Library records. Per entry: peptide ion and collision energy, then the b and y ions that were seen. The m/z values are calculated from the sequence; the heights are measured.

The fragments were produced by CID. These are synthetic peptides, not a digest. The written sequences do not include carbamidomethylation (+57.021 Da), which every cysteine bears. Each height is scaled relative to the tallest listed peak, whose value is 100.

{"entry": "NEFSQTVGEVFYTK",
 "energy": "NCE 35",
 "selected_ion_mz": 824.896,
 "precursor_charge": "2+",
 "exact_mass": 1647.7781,
 "data": {"244.093": [6, "b2"], "248.160": [6, "y2"], "391.161": [27, "b3"], "411.224": [32, "y3"], "478.193": [10, "b4"], "558.292": [60, "y4"], "606.252": [11, "b5"], "657.361": [27, "y5"], "707.299": [14, "b6"], "767.875": [2, "y13^2+"], "786.403": [16, "y6"], "806.368": [28, "b7"], "843.425": [100, "y7"], "863.389": [4, "b8"], "942.493": [25, "y8"], "992.432": [6, "b9"], "1043.541": [25, "y9"], "1091.500": [17, "b10"], "1171.599": [11, "y10"], "1238.569": [8, "b11"], "1258.631": [16, "y11"], "1401.632": [4, "b12"], "1405.700": [7, "y12"]}}

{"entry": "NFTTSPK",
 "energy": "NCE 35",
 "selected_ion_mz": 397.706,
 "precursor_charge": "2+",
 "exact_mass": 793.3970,
 "data": {"147.113": [6, "y1"], "244.166": [3, "y2"], "262.119": [45, "b2"], "331.198": [4, "y3"], "340.684": [9, "y6^2+"], "363.166": [6, "b3"], "432.245": [12, "y4"], "533.293": [100, "y5"], "648.299": [3, "b6"], "680.361": [3, "y6"]}}

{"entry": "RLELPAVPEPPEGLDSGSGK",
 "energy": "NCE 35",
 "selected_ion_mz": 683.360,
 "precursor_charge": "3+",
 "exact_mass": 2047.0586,
 "data": {"390.242": [4, "b7^2+"], "438.769": [1, "b8^2+"], "503.290": [2, "b9^2+"], "512.319": [2, "b4"], "522.254": [44, "y11^2+"], "609.372": [1, "b5"], "635.302": [100, "y13^2+"], "663.331": [2, "y7"], "664.864": [6, "b12^2+"], "768.881": [1, "y16^2+"], "779.477": [50, "b7"], "946.448": [2, "y10"], "1005.573": [13, "b9"], "1043.500": [8, "y11"], "1269.596": [5, "y13"]}}

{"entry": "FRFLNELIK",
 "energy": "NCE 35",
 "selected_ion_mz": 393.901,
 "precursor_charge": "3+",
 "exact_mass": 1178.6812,
 "data": {"147.113": [30, "y1"], "187.144": [1, "y3^2+"], "226.126": [7, "b3^2+"], "251.665": [3, "y4^2+"], "260.197": [66, "y2"], "282.668": [10, "b4^2+"], "304.177": [11, "b2"], "308.687": [23, "y5^2+"], "339.690": [51, "b5^2+"], "365.229": [62, "y6^2+"], "373.281": [100, "y3"], "404.211": [20, "b6^2+"], "438.763": [83, "y7^2+"], "451.245": [21, "b3"], "460.753": [24, "b7^2+"], "502.324": [63, "y4"], "516.814": [8, "y8^2+"], "517.295": [15, "b8^2+"], "564.329": [30, "b4"], "616.366": [75, "y5"], "678.372": [11, "b5"], "807.415": [4, "b6"], "920.499": [4, "b7"]}}

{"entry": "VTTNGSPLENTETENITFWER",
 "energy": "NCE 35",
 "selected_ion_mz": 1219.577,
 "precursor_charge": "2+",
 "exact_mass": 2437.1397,
 "data": {"473.235": [4, "b5"], "490.241": [38, "y3"], "560.267": [6, "b6"], "637.309": [37, "y4"], "662.812": [3, "y10^2+"], "738.357": [100, "y5"], "770.404": [4, "b8"], "834.879": [2, "y13^2+"], "851.441": [16, "y6"], "891.421": [2, "y14^2+"], "899.447": [10, "b9"], "939.947": [34, "y15^2+"], "965.484": [56, "y7"], "983.463": [14, "y16^2+"], "1011.974": [12, "y17^2+"], "1013.490": [10, "b10"], "1068.995": [16, "y18^2+"], "1094.526": [26, "y8"], "1114.537": [10, "b11"], "1119.519": [40, "y19^2+"], "1170.043": [6, "y20^2+"], "1195.574": [49, "y9"], "1243.580": [6, "b12"], "1324.617": [36, "y10"], "1344.628": [4, "b13"], "1425.664": [27, "y11"], "1473.670": [11, "b14"], "1539.707": [51, "y12"], "1587.713": [4, "b15"], "1668.750": [29, "y13"], "1700.797": [37, "b16"], "1781.834": [3, "y14"], "1801.845": [9, "b17"], "1878.887": [88, "y15"], "1948.913": [18, "b18"], "1965.919": [4, "y16"]}}

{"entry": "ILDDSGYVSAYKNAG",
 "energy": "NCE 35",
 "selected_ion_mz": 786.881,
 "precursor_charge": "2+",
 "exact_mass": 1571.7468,
 "data": {"261.119": [3, "y3"], "342.202": [4, "b3"], "389.214": [11, "y4"], "457.229": [6, "b4"], "486.743": [1, "y9^2+"], "544.261": [4, "b5"], "552.278": [14, "y5"], "601.283": [7, "b6"], "616.283": [4, "y12^2+"], "623.315": [18, "y6"], "656.825": [5, "b12^2+"], "673.797": [12, "y13^2+"], "710.347": [58, "y7"], "713.846": [16, "b13^2+"], "730.339": [16, "y14^2+"], "749.365": [100, "b14^2+"], "764.346": [44, "b7"], "809.415": [24, "y8"], "863.415": [28, "b8"], "950.447": [8, "b9"], "972.479": [15, "y9"], "1021.484": [13, "b10"], "1029.500": [14, "y10"], "1116.532": [12, "y11"], "1184.547": [23, "b11"], "1231.559": [1, "y12"], "1312.642": [10, "b12"], "1346.586": [15, "y13"], "1426.685": [2, "b13"]}}

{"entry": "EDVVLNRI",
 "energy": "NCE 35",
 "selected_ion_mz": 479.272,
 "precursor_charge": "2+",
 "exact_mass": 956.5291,
 "data": {"245.077": [7, "b2"], "288.203": [11, "y2"], "307.703": [4, "y5^2+"], "344.145": [13, "b3"], "357.237": [3, "y6^2+"], "402.246": [57, "y3"], "413.725": [17, "b7^2+"], "414.751": [3, "y7^2+"], "443.214": [12, "b4"], "515.330": [100, "y4"], "556.298": [6, "b5"], "614.398": [40, "y5"], "713.467": [9, "y6"], "826.442": [3, "b7"]}}

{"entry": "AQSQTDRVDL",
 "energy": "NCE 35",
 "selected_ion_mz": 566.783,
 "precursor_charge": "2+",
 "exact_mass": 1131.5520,
 "data": {"200.103": [22, "b2"], "247.129": [23, "y2"], "287.135": [4, "b3"], "346.197": [4, "y3"], "359.690": [1, "y6^2+"], "394.188": [5, "b7^2+"], "415.194": [4, "b4"], "423.719": [2, "y7^2+"], "443.723": [29, "b8^2+"], "467.235": [5, "y8^2+"], "501.236": [86, "b9^2+"], "502.298": [50, "y4"], "516.241": [6, "b5"], "531.265": [9, "y9^2+"], "617.325": [16, "y5"], "631.268": [4, "b6"], "718.373": [26, "y6"], "787.369": [17, "b7"], "846.432": [17, "y7"], "886.438": [55, "b8"], "933.464": [100, "y8"], "1001.465": [6, "b9"]}}

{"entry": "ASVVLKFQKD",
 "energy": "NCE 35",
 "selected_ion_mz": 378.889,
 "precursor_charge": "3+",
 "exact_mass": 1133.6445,
 "data": {"131.574": [3, "y2^2+"], "159.076": [8, "b2"], "258.145": [1, "b3"], "299.700": [2, "b6^2+"], "333.184": [3, "y5^2+"], "357.213": [4, "b4"], "373.234": [15, "b7^2+"], "390.198": [8, "y3"], "439.261": [37, "y7^2+"], "488.795": [100, "y8^2+"], "532.311": [23, "y9^2+"], "537.267": [15, "y4"]}}

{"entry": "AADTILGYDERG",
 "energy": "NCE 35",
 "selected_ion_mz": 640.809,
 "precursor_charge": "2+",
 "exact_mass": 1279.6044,
 "data": {"232.140": [2, "y2"], "258.108": [2, "b3"], "359.156": [4, "b4"], "361.183": [16, "y3"], "472.240": [27, "b5"], "476.210": [14, "y4"], "512.259": [2, "y9^2+"], "569.772": [7, "y10^2+"], "585.324": [43, "b6"], "603.293": [14, "b11^2+"], "605.291": [8, "y11^2+"], "696.295": [100, "y6"], "805.409": [9, "b8"], "809.379": [87, "y7"], "920.436": [4, "b9"], "922.463": [7, "y8"], "1023.511": [3, "y9"], "1049.479": [2, "b10"], "1138.537": [2, "y10"]}}

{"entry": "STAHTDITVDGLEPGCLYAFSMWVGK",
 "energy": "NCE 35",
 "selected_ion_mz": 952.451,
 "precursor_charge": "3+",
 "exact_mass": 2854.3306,
 "data": {"303.203": [2, "y3"], "489.282": [6, "y4"], "549.757": [2, "b11^2+"], "606.299": [3, "b12^2+"], "613.258": [2, "b6"], "620.323": [4, "y5"], "670.820": [13, "b13^2+"], "707.354": [9, "y6"], "709.833": [2, "y12^2+"], "726.342": [4, "b7"], "758.360": [100, "y13^2+"], "822.881": [9, "y14^2+"], "827.389": [5, "b8"], "854.423": [12, "y7"], "879.423": [2, "y15^2+"], "884.415": [12, "b17^2+"], "907.934": [3, "y16^2+"], "925.460": [12, "y8"], "926.458": [10, "b9"], "965.447": [2, "y17^2+"], "1001.465": [11, "b19^2+"], "1014.982": [1, "y18^2+"], "1041.485": [4, "b10"], "1074.999": [12, "b20^2+"], "1088.523": [11, "y9"], "1098.506": [5, "b11"], "1184.035": [12, "b22^2+"], "1201.607": [5, "y10"], "1211.590": [7, "b12"], "1277.075": [10, "b23^2+"], "1326.609": [24, "b24^2+"], "1340.633": [40, "b13"], "1355.120": [2, "b25^2+"], "1361.638": [2, "y11"], "1418.660": [1, "y12"], "1515.712": [24, "y13"], "1644.755": [3, "y14"]}}